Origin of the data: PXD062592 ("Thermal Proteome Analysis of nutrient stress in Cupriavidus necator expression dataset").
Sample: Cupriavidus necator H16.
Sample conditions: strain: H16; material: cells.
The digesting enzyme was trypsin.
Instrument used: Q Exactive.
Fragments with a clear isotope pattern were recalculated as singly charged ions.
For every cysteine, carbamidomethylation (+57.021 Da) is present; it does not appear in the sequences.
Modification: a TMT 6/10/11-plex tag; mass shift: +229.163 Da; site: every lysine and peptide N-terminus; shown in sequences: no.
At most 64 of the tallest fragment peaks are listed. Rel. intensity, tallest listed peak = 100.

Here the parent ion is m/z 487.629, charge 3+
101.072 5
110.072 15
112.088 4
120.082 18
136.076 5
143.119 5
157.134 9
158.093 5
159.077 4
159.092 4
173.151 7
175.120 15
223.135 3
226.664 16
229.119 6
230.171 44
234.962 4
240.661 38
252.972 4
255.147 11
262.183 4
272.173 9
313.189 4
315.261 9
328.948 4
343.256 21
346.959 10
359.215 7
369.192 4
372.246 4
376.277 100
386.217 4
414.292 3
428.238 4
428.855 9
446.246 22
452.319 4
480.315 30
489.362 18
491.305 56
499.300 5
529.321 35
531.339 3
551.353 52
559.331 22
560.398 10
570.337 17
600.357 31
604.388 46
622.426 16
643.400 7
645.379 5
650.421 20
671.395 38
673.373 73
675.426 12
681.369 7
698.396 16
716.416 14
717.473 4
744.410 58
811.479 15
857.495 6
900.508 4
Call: ESLNALLDK
Estimated probability: 0.99
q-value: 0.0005; Neutral mass: 1459.865 Da
Fragment ions: y1 376.277, y2 491.305, y3 604.388, y4 717.473, b1 359.215, b2 446.246, b3 559.331, b4 673.373, b5 744.410, b6 857.495, b2-H2O 428.238, a3 531.339, a4 645.379, a5 716.416, cleaved tag 230.171